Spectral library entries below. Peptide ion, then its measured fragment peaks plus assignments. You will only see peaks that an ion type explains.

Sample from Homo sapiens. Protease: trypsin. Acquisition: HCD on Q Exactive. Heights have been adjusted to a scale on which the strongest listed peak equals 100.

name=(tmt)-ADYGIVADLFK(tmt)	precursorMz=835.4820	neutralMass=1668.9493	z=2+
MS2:
120.08[9] <immonium F>
136.08[4] <immonium Y>
230.17[100] <cleaved tag>
273.21[18] <a1>
286.14[5] <internal VAD>
301.21[24] <b1>
336.12[4] <internal DYG>
376.28[51] <y1>
416.23[92] <b2>
523.34[31] <y2>
551.30[10] <a3>
579.30[18] <b3>
636.32[58] <b4>
636.43[52] <y3>
721.41[28] <a5>
749.40[51] <b5>
751.46[15] <y4>
820.48[5] <a6>
822.49[20] <y5>
848.47[27] <b6>
919.51[12] <b7>
921.56[18] <y6>
1034.54[54] <b8>
1034.64[4] <y7>
1091.67[10] <y8>
1119.63[3] <a9>
1147.62[11] <b9>
1254.73[10] <y9>
1255.73[11] <y9 13C>
1294.69[3] <b10>
1295.69[4] <b10 13C>
1369.75[4] <y10>
1370.76[5] <y10 13C>
Reliability: almost certain

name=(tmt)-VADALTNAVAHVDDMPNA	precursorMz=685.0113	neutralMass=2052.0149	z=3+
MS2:
181.11[17] <internal AH-CO>
184.11[12] <internal PN-CO>
186.09[9] <y2-H2O>
187.07[15] <y2-NH3>
204.10[21] <y2>
209.10[39] <internal AH>
209.14[17] <internal HV-CO>
212.10[50] <internal PN>
216.10[13] <internal TN>
230.17[61] <cleaved tag>
237.13[17] <internal HV>
284.12[57] <y3-NH3>
301.15[57] <y3>
301.24[12] <a1>
308.17[28] <internal VAH>
329.24[27] <b1>
352.16[15] <internal HVD>
400.28[14] <b2>
467.19[59] <internal HVDD>
515.30[97] <b3>
586.34[100] <b4>
646.86[30] <b11²⁺>
699.42[75] <b5>
753.91[22] <b13²⁺>
782.46[25] <b6-H2O>
800.47[32] <b6>
802.91[12] <b14-NH3²⁺>
811.42[81] <b14²⁺>
896.50[11] <b7-H2O>
914.51[34] <b7>
985.55[72] <b8>
1084.62[65] <b9>
1138.64[5] <b10-NH3>
1155.66[94] <b10>
Reliability: almost certain

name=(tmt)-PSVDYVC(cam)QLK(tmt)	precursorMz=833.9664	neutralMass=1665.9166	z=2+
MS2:
136.08[4] <immonium Y>
230.17[100] <cleaved tag>
289.10[3] <internal C(cam)Q>
376.28[34] <y1>
414.26[18] <b2>
485.33[8] <a3>
489.36[6] <y2>
495.31[3] <b3-H2O>
513.32[6] <b3>
617.42[14] <y3>
628.35[60] <b4>
777.45[19] <y4>
791.41[21] <b5>
862.49[7] <a6>
890.48[14] <b6>
1039.58[18] <y6>
1050.51[5] <b7>
1154.61[19] <y7>
1178.57[16] <b8>
1291.65[5] <b9>
Reliability: almost certain